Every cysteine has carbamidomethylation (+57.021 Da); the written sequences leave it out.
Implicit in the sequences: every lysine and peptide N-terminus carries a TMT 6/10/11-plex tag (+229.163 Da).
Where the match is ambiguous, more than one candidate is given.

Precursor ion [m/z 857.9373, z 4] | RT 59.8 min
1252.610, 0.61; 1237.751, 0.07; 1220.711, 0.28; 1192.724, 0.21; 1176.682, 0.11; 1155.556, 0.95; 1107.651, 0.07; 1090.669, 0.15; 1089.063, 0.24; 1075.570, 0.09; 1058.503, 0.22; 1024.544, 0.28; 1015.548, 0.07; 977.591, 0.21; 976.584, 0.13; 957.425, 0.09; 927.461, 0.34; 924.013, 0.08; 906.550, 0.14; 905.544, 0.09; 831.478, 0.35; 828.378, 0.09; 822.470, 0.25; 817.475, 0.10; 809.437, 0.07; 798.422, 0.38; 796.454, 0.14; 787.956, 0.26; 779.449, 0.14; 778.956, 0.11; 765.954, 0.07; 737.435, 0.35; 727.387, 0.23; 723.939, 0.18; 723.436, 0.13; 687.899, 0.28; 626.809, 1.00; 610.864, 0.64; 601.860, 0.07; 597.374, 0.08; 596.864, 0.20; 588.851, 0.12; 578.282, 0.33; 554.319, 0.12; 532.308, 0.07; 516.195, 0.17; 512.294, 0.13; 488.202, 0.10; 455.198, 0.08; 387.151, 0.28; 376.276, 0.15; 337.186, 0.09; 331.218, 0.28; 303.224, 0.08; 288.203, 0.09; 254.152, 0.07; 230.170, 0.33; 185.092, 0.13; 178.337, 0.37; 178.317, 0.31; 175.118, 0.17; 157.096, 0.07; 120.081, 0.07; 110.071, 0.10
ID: TPPRDLPTIPGVTSPSSDEPPMEASQSHLR (very strong)
Modified residues: only the fixed ones; Explained intensity: 74%; Cleavages seen: 18 of 29; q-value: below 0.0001; Taxon: Homo sapiens; Neutral mass: 3427.720 Da
Annotation:
626.809 y11^2+
1155.556 y10
610.864 b9^2+
1252.610 y11
798.422 y7
737.435 b12^2+
831.478 b14^2+
927.461 y8
578.282 y10^2+
230.170 intact tag
387.151 int. PSSD
331.218 b1
1024.544 b18^2+
687.899 b11^2+
1220.711 b9
787.956 b13^2+
822.470 b14-H2O^2+
1089.063 b19^2+
727.387 y6
1058.503 y9
1192.724 a9
175.118 y1
516.195 int. PSSDE
796.454 b5
779.449 b13-NH3^2+
185.092 int. SP
512.294 y4
554.319 b8^2+
778.956 b13-H2O^2+
110.071 immonium H
288.203 y2
455.198 int. EPPM
303.224 a1
1015.548 b18-H2O^2+
254.152 int. PGV
157.096 int. GV
601.860 b9-H2O^2+

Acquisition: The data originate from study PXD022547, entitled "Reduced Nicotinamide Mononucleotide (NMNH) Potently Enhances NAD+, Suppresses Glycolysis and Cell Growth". Sampled organism(s): Homo sapiens. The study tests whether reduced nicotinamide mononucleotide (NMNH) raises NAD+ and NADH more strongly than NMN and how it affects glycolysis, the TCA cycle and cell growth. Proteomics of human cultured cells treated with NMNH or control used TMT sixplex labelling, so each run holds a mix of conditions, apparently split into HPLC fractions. Protein cleavage by trypsin. The instrument in this experiment was Orbitrap Fusion Lumos; ions were fragmented by HCD.